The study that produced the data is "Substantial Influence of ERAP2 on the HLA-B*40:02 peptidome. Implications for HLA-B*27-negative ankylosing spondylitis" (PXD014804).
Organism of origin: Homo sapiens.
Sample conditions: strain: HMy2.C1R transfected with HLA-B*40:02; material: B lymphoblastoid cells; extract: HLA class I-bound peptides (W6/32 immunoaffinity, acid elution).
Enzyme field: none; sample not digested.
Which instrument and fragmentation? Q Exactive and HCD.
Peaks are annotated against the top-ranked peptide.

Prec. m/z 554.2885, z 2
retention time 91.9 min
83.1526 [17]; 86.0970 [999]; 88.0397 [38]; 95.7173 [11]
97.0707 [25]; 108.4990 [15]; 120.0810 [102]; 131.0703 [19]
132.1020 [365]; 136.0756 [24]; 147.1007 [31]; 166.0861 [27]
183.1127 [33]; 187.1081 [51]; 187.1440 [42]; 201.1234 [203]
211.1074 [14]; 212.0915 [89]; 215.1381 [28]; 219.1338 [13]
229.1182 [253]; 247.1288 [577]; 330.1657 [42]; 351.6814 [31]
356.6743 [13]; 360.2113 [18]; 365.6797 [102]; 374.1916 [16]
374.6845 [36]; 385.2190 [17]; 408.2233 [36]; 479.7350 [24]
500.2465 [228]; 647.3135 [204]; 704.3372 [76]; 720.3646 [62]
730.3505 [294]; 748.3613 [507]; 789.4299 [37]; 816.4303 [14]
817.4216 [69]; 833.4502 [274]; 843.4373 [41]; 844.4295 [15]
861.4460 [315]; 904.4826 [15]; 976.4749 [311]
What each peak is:
132.1020 → y1 +L
247.1288 → y2 +D
360.2113 → y3 +I
385.2190 → b3 +RDL
500.2465 → b4 +D
647.3135 → b5 +F
748.3613 → b6 +T
374.6845 → b6^2+
861.4460 → b7 +I
976.4749 → b8 +D
229.1182 → y2-18
730.3505 → b6-18
365.6797 → b6-18^2+
843.4373 → b7-18
479.7350 → b8-18^2+
720.3646 → a6
833.4502 → a7
187.1440 → internal TI-28
215.1381 → internal TI
330.1657 → internal TID
86.0970 → imm(L/I)
88.0397 → imm(D)
120.0810 → imm(F)
Proposed sequence: RDLDFTIDL
How sure: 99%
Modified residues: none; Molecular formula: C49H78N12O17; Theoretical neutral mass: 1106.5608 Da; Error: +1.5 ppm; Explained intensity: 84%; Bonds covered: 6 of 8; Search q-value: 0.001; Neutral mass: 1106.562 Da